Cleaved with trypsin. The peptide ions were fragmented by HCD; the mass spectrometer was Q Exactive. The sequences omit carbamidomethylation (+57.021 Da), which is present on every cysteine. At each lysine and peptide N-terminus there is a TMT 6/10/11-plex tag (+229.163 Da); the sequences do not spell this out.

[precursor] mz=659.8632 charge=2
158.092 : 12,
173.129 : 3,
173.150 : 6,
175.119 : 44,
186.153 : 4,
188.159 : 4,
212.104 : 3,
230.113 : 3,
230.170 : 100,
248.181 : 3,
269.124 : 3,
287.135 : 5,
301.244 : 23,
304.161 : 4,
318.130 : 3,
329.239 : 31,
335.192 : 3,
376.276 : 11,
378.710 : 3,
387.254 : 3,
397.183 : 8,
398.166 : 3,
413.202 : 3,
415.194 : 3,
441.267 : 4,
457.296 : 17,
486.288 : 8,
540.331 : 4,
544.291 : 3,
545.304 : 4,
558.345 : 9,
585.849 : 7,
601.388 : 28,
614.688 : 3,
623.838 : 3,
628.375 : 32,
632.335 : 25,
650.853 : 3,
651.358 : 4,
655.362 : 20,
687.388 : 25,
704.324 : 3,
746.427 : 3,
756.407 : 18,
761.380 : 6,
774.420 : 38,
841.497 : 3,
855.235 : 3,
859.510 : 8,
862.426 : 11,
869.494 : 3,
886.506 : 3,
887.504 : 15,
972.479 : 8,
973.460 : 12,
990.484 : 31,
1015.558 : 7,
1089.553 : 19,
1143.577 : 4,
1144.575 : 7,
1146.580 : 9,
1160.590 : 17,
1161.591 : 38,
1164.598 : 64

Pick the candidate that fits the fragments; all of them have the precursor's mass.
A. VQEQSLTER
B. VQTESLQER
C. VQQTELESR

B. Totals of matched b and y ions: 7 for A, 14 for B and 5 for C.

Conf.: 99%
Marked peaks: 175.12 y1 +R, 304.16 y2 +E, 545.30 y4 +LQ, 632.34 y5 +S, 761.38 y6 +E, 862.43 y7 +T, 990.48 y8 +Q, 329.24 b1 +V, 457.30 b2 +Q, 558.35 b3 +T, 687.39 b4 +E, 774.42 b5 +S, 887.50 b6 +L, 1015.56 b7 +Q, 158.09 y1-NH3, 287.14 y2-NH3, 415.19 y3-NH3, 972.48 y8-H2O, 973.46 y8-NH3, 540.33 b3-H2O, 756.41 b5-H2O, 869.49 b6-H2O, 301.24 a1, 746.43 a5, 859.51 a6, 650.85 p-H2O 2+, 212.10 int QT-H2O, 230.11 int QT, 318.13 int TES, 230.17 whole tag, 651.36 p-H2O 2+ isotope